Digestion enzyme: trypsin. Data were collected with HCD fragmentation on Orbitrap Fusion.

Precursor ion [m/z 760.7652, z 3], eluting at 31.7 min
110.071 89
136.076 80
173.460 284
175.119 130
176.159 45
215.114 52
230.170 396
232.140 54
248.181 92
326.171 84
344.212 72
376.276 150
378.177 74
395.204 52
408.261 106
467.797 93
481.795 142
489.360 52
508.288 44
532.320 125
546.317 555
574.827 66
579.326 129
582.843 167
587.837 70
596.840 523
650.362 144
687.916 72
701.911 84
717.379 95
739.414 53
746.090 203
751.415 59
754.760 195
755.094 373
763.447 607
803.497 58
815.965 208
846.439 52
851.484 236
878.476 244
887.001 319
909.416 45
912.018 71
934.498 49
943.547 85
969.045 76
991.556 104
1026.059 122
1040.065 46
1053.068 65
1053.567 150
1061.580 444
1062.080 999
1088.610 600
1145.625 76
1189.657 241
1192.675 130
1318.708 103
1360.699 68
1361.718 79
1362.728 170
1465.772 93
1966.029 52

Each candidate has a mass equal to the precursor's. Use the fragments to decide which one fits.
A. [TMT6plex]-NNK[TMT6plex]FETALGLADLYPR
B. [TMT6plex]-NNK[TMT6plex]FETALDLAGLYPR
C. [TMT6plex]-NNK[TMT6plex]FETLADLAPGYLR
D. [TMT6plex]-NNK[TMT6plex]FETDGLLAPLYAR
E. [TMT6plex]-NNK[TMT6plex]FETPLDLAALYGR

E; [TMT6plex]-NNK[TMT6plex]FETPLDLAALYGR.

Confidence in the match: very high
Fragment matches:
* 136.08 = Y immonium
* 175.12 = y1
* 215.11 = y2-NH3
* 230.17 = cleaved tag
* 232.14 = y2
* 326.17 = internal PLD
* 344.21 = b1
* 378.18 = y3-NH3
* 395.20 = y3
* 408.26 = b3^2
* 481.80 = b4^2
* 508.29 = y4
* 546.32 = b5^2
* 579.33 = y5
* 587.84 = b6-H2O^2
* 596.84 = b6^2
* 650.36 = y6
* 701.91 = b8^2
* 754.76 = prec-H2O^3
* 755.09 = prec-NH3^3
* 763.45 = y7
* 815.97 = b10^2
* 851.48 = b11^2
* 878.48 = y8
* 887.00 = b12^2
* 912.02 = y14^2
* 943.55 = b13^2
* 969.05 = y15^2
* 991.56 = y9
* 1088.61 = y10
* 1189.66 = y11
* 1192.68 = b6
* 1318.71 = y12
* 1465.77 = y13